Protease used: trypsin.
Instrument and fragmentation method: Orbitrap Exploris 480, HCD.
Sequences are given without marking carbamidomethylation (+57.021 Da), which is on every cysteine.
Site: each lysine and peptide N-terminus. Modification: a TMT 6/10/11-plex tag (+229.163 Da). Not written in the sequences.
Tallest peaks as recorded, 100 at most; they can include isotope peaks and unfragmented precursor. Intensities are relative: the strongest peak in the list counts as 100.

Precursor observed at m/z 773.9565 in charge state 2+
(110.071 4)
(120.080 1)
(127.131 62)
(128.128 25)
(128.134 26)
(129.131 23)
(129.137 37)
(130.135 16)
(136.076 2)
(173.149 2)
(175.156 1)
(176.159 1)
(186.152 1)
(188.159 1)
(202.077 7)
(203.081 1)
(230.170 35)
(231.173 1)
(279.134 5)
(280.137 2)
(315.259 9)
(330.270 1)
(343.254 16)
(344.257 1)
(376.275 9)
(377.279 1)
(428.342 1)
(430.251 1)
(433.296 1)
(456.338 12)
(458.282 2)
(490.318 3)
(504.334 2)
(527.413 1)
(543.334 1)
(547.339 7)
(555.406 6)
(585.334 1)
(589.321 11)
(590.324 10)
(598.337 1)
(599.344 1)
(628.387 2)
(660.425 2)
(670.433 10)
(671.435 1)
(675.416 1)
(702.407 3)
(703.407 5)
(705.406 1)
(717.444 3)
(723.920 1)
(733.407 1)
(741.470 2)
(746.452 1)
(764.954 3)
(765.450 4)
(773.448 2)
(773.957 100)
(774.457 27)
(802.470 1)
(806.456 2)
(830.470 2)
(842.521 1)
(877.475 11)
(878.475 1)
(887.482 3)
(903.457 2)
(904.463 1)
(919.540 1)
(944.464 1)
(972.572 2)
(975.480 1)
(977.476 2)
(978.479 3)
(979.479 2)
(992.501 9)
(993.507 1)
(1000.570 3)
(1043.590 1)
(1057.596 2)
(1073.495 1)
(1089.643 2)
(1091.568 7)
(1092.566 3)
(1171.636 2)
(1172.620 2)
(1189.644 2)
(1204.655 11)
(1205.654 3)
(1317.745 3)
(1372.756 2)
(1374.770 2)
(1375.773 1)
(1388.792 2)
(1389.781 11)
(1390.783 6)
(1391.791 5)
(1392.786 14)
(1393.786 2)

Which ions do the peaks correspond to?
376.275 -> y1, 490.318 -> y2, 547.339 -> y3, 660.425 -> y4, 717.444 -> y5, 877.475 -> y6, 992.501 -> y7, 1091.568 -> y8, 1204.655 -> y9, 343.254 -> b1, 456.338 -> b2, 555.406 -> b3, 670.433 -> b4, 830.470 -> b5, 887.482 -> b6, 1000.570 -> b7, 1057.596 -> b8, 1171.636 -> b9, 975.480 -> y7-NH3, 315.259 -> a1, 428.342 -> a2, 527.413 -> a3, 802.470 -> a5, 972.572 -> a7, 764.954 -> precursor-H2O++, 773.957 -> precursor++, 230.170 -> intact tag, 127.131 -> reporter ion, 128.128 -> reporter ion, 128.134 -> reporter ion, 129.131 -> reporter ion, 129.137 -> reporter ion, 130.135 -> reporter ion, 231.173 -> intact tag isotope, 344.257 -> b1 isotope, 377.279 -> y1 isotope, 671.435 -> b4 isotope, 765.450 -> precursor-H2O++ isotope, 774.457 -> precursor++ isotope, 878.475 -> y6 isotope, 993.507 -> y7 isotope, 1092.566 -> y8 isotope, 1205.654 -> y9 isotope

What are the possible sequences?
ILVDCGLGNK - 0.99

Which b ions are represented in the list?
b1, b2, b3, b4, b5, b6, b7, b8 and b9.

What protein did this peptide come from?
MBL fold metallo-hydrolase (EU348_02130, A0A411DI21, Chryseobacterium indologenes), residues 55 to 64; the same sequence is also encoded elsewhere (other genes: 1).